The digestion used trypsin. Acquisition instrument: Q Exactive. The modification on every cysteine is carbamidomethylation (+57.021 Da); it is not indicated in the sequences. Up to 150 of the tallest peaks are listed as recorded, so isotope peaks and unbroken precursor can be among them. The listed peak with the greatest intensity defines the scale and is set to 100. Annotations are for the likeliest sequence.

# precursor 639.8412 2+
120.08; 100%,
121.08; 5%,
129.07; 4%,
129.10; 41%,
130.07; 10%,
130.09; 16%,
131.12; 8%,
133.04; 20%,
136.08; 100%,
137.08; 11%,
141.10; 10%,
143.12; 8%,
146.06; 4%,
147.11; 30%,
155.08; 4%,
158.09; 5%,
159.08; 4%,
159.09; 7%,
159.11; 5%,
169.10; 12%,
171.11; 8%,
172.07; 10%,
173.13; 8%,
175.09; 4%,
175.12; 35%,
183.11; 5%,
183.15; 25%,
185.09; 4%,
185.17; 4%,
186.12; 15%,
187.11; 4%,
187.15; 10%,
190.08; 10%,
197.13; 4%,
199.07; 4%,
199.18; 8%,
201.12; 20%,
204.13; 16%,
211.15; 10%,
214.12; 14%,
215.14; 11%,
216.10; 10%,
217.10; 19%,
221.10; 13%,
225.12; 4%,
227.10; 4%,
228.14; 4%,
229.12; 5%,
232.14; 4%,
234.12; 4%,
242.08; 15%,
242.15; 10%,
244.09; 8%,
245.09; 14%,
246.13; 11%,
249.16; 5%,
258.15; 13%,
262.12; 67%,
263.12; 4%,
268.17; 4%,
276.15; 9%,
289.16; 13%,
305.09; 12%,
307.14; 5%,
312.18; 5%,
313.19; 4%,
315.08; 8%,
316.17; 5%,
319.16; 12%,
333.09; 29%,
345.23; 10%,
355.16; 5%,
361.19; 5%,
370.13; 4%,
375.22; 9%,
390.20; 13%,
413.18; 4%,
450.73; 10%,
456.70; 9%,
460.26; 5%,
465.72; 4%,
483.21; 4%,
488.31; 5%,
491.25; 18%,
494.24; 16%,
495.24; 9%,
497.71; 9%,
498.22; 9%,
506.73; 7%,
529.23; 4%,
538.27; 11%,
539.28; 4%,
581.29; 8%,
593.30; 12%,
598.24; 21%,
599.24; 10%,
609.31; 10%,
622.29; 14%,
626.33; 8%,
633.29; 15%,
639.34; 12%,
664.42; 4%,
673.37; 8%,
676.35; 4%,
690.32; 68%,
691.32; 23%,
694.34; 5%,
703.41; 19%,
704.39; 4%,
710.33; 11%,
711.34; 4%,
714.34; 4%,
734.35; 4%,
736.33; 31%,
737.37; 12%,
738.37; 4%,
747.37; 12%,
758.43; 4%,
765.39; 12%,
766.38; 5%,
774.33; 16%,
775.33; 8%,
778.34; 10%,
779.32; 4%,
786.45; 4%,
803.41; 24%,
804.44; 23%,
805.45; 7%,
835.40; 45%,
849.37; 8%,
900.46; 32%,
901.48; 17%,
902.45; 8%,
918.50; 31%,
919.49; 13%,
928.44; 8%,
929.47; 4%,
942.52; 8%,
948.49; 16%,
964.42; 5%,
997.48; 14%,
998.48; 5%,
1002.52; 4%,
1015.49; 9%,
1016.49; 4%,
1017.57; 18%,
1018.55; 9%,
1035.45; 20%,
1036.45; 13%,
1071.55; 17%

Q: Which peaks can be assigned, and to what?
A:
147.11: y1 +K
276.15: y2 +E
375.22: y3 +V
488.31: y4 +L
703.41: y7 +GGT
804.44: y8 +T
918.50: y9 +N
1017.57: y10 +V
262.12: b2 +FN
361.19: b3 +V
633.29: b6 +NTG
690.32: b7 +G
129.10: y1-H2O
130.09: y1-NH3
258.15: y2-H2O
786.45: y8-H2O
900.46: y9-H2O
450.73: y9-H2O^2
245.09: b2-NH3
234.12: a2
216.10: internal TGG
120.08: imm(F)
121.08: imm(F) iso1
263.12: b2 iso1
691.32: b7 iso1

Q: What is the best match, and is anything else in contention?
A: FNVNTGGTLVEK, probability 99%

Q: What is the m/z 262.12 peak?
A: m/z 262.12 = b2; the first 2 residues (FN), charge 1+.